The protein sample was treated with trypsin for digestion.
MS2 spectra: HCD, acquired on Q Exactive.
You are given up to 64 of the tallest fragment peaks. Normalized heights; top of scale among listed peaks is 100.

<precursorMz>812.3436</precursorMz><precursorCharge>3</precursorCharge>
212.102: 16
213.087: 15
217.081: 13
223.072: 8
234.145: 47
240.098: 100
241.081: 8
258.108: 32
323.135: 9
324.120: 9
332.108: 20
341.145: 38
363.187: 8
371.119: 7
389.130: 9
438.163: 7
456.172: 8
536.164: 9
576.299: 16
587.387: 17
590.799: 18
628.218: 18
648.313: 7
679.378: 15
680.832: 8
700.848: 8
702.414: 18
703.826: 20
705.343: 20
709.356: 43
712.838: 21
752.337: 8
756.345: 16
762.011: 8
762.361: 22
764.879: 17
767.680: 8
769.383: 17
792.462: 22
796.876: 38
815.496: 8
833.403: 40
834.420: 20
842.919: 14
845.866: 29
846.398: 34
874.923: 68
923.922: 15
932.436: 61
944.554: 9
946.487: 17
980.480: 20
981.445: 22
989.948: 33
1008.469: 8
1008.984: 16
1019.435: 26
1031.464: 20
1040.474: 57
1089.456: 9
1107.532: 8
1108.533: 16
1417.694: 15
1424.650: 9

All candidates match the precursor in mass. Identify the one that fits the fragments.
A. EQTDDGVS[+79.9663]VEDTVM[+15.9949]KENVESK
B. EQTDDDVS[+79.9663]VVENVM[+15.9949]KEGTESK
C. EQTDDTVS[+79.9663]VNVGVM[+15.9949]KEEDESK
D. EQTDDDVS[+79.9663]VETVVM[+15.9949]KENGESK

A, EQTDDGVS[+79.9663]VEDTVM[+15.9949]KENVESK.

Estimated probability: 98%
Peak annotations:
* 217.08 = TD internal
* 234.15 = y2
* 240.10 = b2-H2O
* 241.08 = b2-NH3
* 258.11 = b2
* 332.11 = TDD internal
* 341.15 = b3-H2O
* 363.19 = y3
* 389.13 = TDDG internal
* 456.17 = b4-H2O
* 576.30 = y5
* 590.80 = y10(2+)
* 628.22 = b6-H2O
* 648.31 = y11(2+)
* 680.83 = y12-CH4SO(2+)
* 703.83 = y12-H2O(2+)
* 705.34 = y6
* 712.84 = y12(2+)
* 762.36 = y13(2+)
* 796.88 = y14-H3PO4(2+)
* 845.87 = y14(2+)
* 846.40 = y15-H3PO4(2+)
* 874.92 = y16-H3PO4(2+)
* 923.92 = y16(2+)
* 932.44 = y17-H3PO4(2+)
* 980.48 = y8
* 989.95 = y18-H3PO4(2+)
* 1040.47 = y19-H3PO4(2+)
* 1089.46 = y19(2+)
* 1424.65 = y12